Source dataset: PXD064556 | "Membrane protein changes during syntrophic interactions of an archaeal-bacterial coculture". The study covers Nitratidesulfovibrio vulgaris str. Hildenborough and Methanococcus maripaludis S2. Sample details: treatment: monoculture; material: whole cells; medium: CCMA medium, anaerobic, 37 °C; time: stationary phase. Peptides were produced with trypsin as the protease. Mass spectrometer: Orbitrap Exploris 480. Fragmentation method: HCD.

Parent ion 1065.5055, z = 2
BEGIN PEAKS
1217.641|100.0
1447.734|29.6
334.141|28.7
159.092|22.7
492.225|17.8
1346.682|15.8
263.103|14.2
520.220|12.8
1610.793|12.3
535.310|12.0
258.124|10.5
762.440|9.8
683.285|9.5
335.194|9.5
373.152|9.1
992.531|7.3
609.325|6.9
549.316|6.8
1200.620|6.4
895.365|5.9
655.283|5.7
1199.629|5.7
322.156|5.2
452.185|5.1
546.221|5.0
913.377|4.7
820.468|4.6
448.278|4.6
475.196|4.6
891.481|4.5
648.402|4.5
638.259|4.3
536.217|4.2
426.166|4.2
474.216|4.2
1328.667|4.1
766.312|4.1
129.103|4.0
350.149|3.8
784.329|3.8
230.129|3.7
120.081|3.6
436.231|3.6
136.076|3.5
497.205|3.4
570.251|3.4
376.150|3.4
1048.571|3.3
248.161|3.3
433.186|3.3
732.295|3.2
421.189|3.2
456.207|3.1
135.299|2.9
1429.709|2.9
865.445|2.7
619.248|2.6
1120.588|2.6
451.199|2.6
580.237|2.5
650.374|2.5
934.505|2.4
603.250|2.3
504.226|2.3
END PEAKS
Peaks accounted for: 248.161 (y2) | 335.194 (y3) | 448.278 (y4) | 535.310 (y5) | 762.440 (y7) | 891.481 (y8) | 992.531 (y9) | 1120.588 (y10) | 1217.641 (y11) | 609.325 (y11 2+) | 1346.682 (y12) | 1447.734 (y13) | 1610.793 (y14) | 263.103 (b2) | 334.141 (b3) | 520.220 (b4) | 683.285 (b5) | 784.329 (b6) | 913.377 (b7) | 129.103 (y1-H2O) | 1199.629 (y11-H2O) | 1200.620 (y11-NH3) | 1328.667 (y12-H2O) | 1429.709 (y13-H2O) | 895.365 (b7-H2O) | 492.225 (a4) | 230.129 (int AW-CO) | 258.124 (int AW) | 322.156 (int WY-CO) | 350.149 (int WY) | 373.152 (int DAW) | 421.189 (int AWY) | 433.186 (int WYT-H2O) | 451.199 (int WYT) | 456.207 (int TEPQ) | 536.217 (int DAWY) | 570.251 (int PQTEN) | 120.081 (Imm-F) | 136.076 (Imm-Y) | 159.092 (Imm-W)
Putative peptide: FDAWYTEPQTENLSLSTK
Probability: 0.99
Mods: none; Mass error: +0.5 ppm; Bond coverage: 14 of 17; Source protein: Polyamine aminopropyltransferase (speE, Q6LWX0); Neutral mass: 2128.996 Da; Stretches of unproven order: F1-D2, N12-L13, T17-K18